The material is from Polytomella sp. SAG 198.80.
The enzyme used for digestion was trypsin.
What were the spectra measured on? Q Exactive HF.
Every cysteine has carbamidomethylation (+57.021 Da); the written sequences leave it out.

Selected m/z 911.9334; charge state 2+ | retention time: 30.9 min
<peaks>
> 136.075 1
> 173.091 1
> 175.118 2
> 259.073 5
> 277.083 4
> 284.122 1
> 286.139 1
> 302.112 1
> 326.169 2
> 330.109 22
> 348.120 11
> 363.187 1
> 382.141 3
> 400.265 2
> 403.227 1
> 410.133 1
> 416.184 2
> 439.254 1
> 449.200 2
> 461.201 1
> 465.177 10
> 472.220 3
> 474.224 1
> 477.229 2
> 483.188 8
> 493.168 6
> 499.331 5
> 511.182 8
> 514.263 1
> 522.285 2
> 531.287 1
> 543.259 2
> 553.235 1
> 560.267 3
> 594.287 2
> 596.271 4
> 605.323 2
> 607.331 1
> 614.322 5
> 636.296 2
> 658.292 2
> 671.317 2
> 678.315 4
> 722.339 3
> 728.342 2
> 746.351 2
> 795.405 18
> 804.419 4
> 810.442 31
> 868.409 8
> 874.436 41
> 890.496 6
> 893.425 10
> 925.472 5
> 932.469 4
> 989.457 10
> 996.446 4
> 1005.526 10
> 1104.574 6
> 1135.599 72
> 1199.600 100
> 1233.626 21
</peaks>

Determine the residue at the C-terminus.
Lysine, i.e. K.

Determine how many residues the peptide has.
A total of 16 residues.

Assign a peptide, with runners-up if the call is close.
#1 EM[Oxidation]AYIPLDPVM[Oxidation]QAQGK (99%)

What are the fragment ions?
m/z 136.075: imm Y
m/z 259.073: b2-H2O
m/z 277.083: b2
m/z 284.122: b3-CH4SO
m/z 326.169: int. PLD
m/z 330.109: b3-H2O
m/z 348.120: b3
m/z 382.141: int. M[Oxidation]AY
m/z 403.227: y4
m/z 439.254: int. IPLD
m/z 472.220: int. PVM[Oxidation]Q
m/z 483.188: a4
m/z 493.168: b4-H2O
m/z 511.182: b4
m/z 514.263: y5-NH3
m/z 522.285: int. PLDPV
m/z 531.287: y5
m/z 543.259: y10-NH3++
m/z 560.267: b5-CH4SO
m/z 614.322: y6-CH4SO
m/z 671.317: int. PVM[Oxidation]QAQ
m/z 678.315: y6
m/z 810.442: y8-CH4SO
m/z 874.436: y8
m/z 925.472: y9-CH4SO
m/z 989.457: y9
m/z 1135.599: y11-CH4SO
m/z 1199.600: y11

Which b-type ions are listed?
b2, b3 and b4.

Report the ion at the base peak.
m/z 1199.600 is y11: the last 11 residues (PLDPVMQAQGK), charge 1+.

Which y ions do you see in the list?
y4, y5, y6, y8, y9 and y11.

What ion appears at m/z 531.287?
The peak at m/z 531.287 is y5: the last 5 residues (QAQGK), charge 1+.